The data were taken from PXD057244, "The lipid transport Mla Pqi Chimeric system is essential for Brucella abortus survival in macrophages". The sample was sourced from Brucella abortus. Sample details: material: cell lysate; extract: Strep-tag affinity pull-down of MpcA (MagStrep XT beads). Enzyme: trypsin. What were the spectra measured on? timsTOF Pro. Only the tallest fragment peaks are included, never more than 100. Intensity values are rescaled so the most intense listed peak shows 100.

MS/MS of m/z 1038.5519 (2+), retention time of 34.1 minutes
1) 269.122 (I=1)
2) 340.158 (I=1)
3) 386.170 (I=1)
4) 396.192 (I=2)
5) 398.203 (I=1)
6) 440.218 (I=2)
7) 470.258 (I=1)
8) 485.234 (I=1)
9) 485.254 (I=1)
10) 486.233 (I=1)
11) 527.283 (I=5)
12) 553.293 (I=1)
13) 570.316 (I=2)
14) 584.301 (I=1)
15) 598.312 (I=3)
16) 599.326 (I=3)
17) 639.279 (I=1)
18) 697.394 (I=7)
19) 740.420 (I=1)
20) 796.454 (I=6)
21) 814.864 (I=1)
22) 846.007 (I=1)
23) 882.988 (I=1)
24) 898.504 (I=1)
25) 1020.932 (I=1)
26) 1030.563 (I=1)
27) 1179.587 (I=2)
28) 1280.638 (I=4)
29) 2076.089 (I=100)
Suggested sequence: AGADAVLVVTPYYNKPNQR
Confidence: 90%
Molecular formula: C93H146N26O28 | Mass error: +4.5 ppm | Bonds covered: 6 of 18 | From protein: 4-hydroxy-tetrahydrodipicolinate synthase (dapA, Q57E96) | Neutral mass: 2075.089 Da | Residues whose order the peaks leave open: A1-A5, P11-R19
Ion assignments: 386.170 -> b5, 485.234 -> b6, 598.312 -> b7, 697.394 -> b8, 796.454 -> b9, 1179.587 -> y9, 1280.638 -> y10, 2076.089 -> p